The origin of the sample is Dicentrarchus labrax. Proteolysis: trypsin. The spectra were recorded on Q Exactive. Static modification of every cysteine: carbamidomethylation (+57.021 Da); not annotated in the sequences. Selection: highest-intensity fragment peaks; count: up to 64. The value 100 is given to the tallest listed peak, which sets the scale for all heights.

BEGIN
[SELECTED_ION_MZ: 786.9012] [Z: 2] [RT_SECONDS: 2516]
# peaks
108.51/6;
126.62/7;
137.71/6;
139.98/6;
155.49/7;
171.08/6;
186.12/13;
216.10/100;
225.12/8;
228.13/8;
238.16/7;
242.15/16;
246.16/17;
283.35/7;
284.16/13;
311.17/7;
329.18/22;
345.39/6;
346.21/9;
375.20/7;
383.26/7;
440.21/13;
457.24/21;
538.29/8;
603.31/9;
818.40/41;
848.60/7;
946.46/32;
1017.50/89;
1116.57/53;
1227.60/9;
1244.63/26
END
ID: TNIQVAQSQVEEAR, 99%
Mods: none; Chemical formula: C64H109N21O25; Theoretical neutral mass: 1571.7903 Da; Precursor error: -1.6 ppm; Intensity explained: 80%; Bond coverage: 9 of 13; Protein match: Direct IAP-binding protein with low pI (LOC127362293, A0A8P4G9I4); Species: Dicentrarchus labrax
Annotation: 216.10 is b2 | 228.13 is int. NI | 242.15 is int. IQ | 246.16 is y2 | 311.17 is b3-H2O | 329.18 is b3 | 375.20 is y3 | 440.21 is b4-NH3 | 457.24 is b4 | 603.31 is y5 | 818.40 is y7 | 946.46 is y8 | 1017.50 is y9 | 1116.57 is y10 | 1227.60 is y11-NH3 | 1244.63 is y11